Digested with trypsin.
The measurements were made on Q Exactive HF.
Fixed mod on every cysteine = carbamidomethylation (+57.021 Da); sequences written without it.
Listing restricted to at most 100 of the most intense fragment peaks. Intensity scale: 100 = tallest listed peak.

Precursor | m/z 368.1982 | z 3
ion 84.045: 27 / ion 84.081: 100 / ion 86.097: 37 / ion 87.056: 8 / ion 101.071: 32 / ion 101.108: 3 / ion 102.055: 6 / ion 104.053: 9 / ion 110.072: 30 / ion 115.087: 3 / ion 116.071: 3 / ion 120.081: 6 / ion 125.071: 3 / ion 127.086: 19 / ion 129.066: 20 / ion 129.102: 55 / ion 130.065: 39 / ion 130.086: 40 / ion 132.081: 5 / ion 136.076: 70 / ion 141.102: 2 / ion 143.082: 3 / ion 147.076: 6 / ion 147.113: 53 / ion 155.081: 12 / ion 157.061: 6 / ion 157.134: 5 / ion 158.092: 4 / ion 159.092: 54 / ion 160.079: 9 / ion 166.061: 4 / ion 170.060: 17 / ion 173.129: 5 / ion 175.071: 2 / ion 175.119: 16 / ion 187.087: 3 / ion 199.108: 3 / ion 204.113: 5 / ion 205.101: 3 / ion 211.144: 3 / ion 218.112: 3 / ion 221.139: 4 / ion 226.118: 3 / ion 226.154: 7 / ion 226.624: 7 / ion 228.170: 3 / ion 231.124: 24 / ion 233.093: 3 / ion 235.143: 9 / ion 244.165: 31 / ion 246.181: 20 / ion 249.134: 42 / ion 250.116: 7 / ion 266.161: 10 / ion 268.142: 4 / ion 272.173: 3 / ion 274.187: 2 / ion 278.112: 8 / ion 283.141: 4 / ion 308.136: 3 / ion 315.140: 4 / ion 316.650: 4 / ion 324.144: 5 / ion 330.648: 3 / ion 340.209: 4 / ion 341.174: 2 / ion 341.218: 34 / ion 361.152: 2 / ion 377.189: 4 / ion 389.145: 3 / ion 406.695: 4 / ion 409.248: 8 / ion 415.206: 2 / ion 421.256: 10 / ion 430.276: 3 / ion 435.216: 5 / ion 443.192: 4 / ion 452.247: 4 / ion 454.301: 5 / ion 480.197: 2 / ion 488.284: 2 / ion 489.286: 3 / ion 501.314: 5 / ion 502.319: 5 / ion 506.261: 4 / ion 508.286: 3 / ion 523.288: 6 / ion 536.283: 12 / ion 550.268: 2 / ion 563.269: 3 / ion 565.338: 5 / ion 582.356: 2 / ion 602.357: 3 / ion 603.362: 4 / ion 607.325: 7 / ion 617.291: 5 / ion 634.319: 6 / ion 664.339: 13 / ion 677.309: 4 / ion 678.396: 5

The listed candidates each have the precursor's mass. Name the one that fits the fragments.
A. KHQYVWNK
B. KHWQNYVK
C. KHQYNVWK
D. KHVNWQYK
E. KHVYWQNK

B: KHWQNYVK. Counting the matched b and y ions gives 2 for A, 6 for B, 2 for C, 2 for D and 2 for E.

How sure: 0.99
Assigned peaks: 84.045 = immonium Q-NH3, 84.081 = immonium K-NH3, 87.056 = immonium N, 101.071 = immonium Q, 101.108 = a1+, 110.072 = immonium H, 125.071 = b2-NH3++, 129.102 = y1-H2O+, 130.086 = y1-NH3+, 136.076 = immonium Y, 147.113 = y1+, 159.092 = immonium W, 218.112 = b3-NH3++, 226.624 = b3++, 228.170 = y2-H2O+, 246.181 = y2+, 249.134 = b2-NH3+, 266.161 = b2+, 409.248 = y3+, 435.216 = b3-NH3+, 506.261 = y4-NH3+, 523.288 = y4+, 563.269 = b4-NH3+, 634.319 = y5-NH3+, 677.309 = b5-NH3+